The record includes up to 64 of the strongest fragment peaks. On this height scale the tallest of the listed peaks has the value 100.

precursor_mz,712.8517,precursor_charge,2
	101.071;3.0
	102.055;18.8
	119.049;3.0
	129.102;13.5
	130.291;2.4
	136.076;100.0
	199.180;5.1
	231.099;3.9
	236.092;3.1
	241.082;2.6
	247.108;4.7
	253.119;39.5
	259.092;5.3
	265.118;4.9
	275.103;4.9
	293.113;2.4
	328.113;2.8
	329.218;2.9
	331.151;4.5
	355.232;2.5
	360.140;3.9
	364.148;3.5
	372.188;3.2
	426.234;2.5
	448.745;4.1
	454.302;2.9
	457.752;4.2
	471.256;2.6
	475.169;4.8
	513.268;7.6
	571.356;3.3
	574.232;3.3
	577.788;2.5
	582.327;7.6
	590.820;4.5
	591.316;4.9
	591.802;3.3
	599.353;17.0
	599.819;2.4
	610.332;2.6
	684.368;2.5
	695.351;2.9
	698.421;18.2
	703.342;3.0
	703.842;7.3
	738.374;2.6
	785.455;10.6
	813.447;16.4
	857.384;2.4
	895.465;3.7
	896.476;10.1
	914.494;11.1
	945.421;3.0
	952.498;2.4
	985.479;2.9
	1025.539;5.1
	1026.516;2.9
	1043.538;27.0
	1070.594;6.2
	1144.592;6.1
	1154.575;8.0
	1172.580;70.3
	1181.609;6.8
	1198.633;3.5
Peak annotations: 102.06 [immonium E] | 136.08 [immonium Y] | 231.10 [TE internal] | 241.08 [EE-H2O internal] | 253.12 [y2] | 259.09 [EE internal] | 265.12 [EY-CO internal] | 275.10 [EY-H2O internal] | 293.11 [EY internal] | 329.22 [b3] | 360.14 [TEE internal] | 364.15 [y3-H2O] | 372.19 [VTNG internal] | 426.23 [b4-NH3] | 448.75 [b9-H2O++] | 457.75 [b9++] | 475.17 [DTEE internal] | 513.27 [b10-H2O++] | 571.36 [a6] | 577.79 [b11-H2O++] | 582.33 [b6-NH3] | 599.35 [b6] | 698.42 [b7] | 703.84 [precursor-H2O++] | 785.46 [a8] | 813.45 [b8] | 914.49 [b9] | 1026.52 [b10-NH3] | 1043.54 [b10] | 1144.59 [a11] | 1154.58 [b11-H2O] | 1172.58 [b11]
Leading candidate: KVTNGVVDTEEYA
Estimated confidence: almost certain, 99%
Modifications: none; Monoisotopic mass: 1423.6831 Da; Precursor error: +4.0 ppm; Matched intensity: 77%; Bonds covered: 7 of 12; From protein: DNA-directed RNA polymerase subunit beta (rpoB, F0RA30); Species: Cellulophaga lytica; Cleavage: one end was not made by the enzyme

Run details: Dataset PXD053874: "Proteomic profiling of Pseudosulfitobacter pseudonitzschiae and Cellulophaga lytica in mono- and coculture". Organisms in this study: Cellulophaga lytica and Pseudosulfitobacter pseudonitzschiae. Experimental condition: material: cells from agar colonies; medium: RMAR agar (1.2% agar). The protease used was trypsin. Recorded with HCD fragmentation (instrument: Orbitrap Exploris 480).